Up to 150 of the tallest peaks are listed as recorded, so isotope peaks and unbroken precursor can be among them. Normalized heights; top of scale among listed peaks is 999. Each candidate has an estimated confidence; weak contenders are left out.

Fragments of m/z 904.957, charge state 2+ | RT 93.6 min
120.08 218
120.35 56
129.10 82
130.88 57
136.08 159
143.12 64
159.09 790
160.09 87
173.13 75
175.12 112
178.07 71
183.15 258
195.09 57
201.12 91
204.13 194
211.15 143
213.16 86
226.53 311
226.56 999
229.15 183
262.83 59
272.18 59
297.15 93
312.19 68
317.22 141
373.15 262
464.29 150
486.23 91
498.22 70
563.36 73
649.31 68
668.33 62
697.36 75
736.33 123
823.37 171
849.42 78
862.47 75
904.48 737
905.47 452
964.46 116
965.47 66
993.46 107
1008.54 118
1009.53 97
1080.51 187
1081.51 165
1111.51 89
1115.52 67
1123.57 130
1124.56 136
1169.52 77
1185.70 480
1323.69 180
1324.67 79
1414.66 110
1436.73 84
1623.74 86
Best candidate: GEWLSIDGTTGEVFLGK 0.99
Modifications: none; Matched intensity: 27%; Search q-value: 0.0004; Measured neutral mass: 1807.899 Da
Ions assigned:
imm F	120.08
y1-H2O	129.10
imm W	159.09
imm W M+1	160.09
y2	204.13
y3	317.22
b3	373.15
y4	464.29
b4	486.23
y5	563.36
b6-H2O	668.33
y10	1008.54
y11	1123.57
y13	1323.69

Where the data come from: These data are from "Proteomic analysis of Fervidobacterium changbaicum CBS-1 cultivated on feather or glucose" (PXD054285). Origin (species): Fervidobacterium changbaicum. Experimental condition: strain: CBS-1; genome: CP026721. Protease for the digest: trypsin. MS/MS acquired on Orbitrap Exploris 480.